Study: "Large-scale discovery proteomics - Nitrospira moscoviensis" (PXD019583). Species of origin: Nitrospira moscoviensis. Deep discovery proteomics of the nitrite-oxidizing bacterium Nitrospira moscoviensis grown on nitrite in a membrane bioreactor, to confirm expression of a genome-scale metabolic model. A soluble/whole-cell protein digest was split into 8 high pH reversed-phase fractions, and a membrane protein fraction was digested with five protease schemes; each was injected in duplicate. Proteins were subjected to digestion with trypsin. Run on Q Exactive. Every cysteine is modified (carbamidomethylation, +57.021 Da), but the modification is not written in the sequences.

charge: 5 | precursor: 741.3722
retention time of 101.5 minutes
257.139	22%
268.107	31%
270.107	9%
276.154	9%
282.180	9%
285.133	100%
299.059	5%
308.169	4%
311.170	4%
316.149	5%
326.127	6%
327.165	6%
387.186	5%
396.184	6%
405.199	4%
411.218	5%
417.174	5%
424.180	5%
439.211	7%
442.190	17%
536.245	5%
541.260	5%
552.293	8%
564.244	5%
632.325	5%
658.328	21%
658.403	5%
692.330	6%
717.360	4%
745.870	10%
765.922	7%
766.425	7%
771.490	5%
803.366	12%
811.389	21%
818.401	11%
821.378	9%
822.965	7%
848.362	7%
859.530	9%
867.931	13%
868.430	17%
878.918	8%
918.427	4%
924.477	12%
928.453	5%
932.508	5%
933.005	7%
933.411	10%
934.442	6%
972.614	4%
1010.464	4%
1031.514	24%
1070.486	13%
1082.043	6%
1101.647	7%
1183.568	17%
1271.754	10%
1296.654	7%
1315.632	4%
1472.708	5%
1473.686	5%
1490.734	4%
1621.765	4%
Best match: FHPGDFFKEPLPQTDVLIMGHILHDWNLEEK 0.99
PTMs: none
Formula: C173H252N42O47S
Mass error: -2.6 ppm
Share of listed intensity explained: 68%
Cleavages seen: 19 of 30
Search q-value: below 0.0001
Species: Nitrospira moscoviensis
Stretches of unproven order: F1-H2, P3-G4, D5-F7, K8-L11, P12-Q13, H24-D25, N27-L28, E30-K31
Fragment assignments: 257.14: a2; 270.11: int PGD; 276.15: y2; 285.13: b2; 308.17: int GHI; 316.15: int TDV; 326.13: int MGH; 327.17: int PQT; 387.19: y3-H2O; 405.20: y3; 417.17: int PGDF; 439.21: b4; 442.19: int PQTD; 541.26: y13+++; 564.24: int PGDFF; 632.33: y5; 658.33: b11++; 717.36: y11++; 745.87: y12++; 811.39: y13++; 818.40: y6; 848.36: b7; 867.93: y14++; 868.43: y14++ 13C; 878.92: b15++; 924.48: y15++; 928.45: b16++; 1031.51: y17++; 1070.49: y8; 1082.04: y18++; 1183.57: y9; 1296.65: y10; 1315.63: b11; 1472.71: y12-H2O; 1490.73: y12; 1621.77: y13